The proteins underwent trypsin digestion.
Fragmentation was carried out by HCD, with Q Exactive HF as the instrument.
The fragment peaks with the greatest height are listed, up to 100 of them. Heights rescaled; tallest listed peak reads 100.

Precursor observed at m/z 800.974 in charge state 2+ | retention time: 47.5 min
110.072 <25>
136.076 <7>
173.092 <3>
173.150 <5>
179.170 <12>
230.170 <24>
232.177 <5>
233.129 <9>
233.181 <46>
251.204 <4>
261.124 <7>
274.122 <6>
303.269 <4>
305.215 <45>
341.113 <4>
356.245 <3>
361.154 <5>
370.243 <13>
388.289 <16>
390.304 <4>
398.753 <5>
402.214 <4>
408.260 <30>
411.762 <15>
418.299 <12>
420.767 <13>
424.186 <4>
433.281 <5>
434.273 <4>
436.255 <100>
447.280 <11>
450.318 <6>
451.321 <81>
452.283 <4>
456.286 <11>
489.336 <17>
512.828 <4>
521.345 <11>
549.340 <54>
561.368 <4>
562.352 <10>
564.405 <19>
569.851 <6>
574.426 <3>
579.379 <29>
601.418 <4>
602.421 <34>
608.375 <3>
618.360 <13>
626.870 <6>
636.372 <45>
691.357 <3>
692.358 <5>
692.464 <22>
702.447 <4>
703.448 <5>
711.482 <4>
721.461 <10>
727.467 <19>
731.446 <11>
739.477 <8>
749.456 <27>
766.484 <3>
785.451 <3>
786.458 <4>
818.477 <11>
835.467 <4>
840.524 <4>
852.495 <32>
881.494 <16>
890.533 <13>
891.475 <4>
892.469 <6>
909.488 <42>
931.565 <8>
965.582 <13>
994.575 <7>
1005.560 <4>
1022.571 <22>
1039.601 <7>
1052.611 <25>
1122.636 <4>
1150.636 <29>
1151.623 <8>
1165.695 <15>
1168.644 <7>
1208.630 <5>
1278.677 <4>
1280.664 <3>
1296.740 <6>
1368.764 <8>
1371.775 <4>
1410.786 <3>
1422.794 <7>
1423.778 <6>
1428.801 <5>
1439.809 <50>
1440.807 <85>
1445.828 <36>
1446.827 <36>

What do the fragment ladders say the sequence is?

The neutral mass of the precursor (m/z 800.974, 2+) is 1599.933 Da.

The y-ion series, read from the C-terminus, with a start of 19.018 (water plus a proton):
y1 451.321: +432.303 = K(+304.21)
y2 579.379: +128.058 = Q
y3 692.464: +113.085 = L/I
y4 852.495: +160.031 = C(+57.02)
y5 965.582: +113.087 = L/I
y6 1052.611: +87.029 = S
y7 1165.695: +113.084 = L/I
The last y ion falls 435.25 short of MH+, which corresponds to M with the terminal +304.21

From the N-terminus, the b series, with one proton (1.007) as its origin:
b1 436.255: +435.248 = M with the terminal +304.21
b2 549.340: +113.085 = L/I
b3 636.372: +87.032 = S
b4 749.456: +113.084 = L/I
b5 909.488: +160.032 = C(+57.02)
b6 1022.571: +113.083 = L/I
b7 1150.636: +128.065 = Q
End of the b ladder to MH+ - H2O: 432.29 = K(+304.21)

The peptide that matches is (tmtpro)-MISLC(cam)LQK(tmtpro), with a calculated mass of 1599.934 Da. These steps cannot tell L from I.

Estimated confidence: secure
Fragment matches: [(274.122, "internal-LC(cam)"), (305.215, "cleaved tag"), (361.154, "internal-SLC(cam)"), (408.260, "a1"), (436.255, "b1"), (451.321, "y1"), (521.345, "a2"), (549.340, "b2"), (561.368, "y2-H2O"), (562.352, "y2-NH3"), (579.379, "y2"), (608.375, "a3"), (618.360, "b3-H2O"), (636.372, "b3"), (692.464, "y3"), (721.461, "a4"), (731.446, "b4-H2O"), (749.456, "b4"), (835.467, "y4-NH3"), (852.495, "y4"), (881.494, "a5"), (891.475, "b5-H2O"), (909.488, "b5"), (965.582, "y5"), (994.575, "a6"), (1022.571, "b6"), (1052.611, "y6"), (1122.636, "a7"), (1150.636, "b7"), (1165.695, "y7")]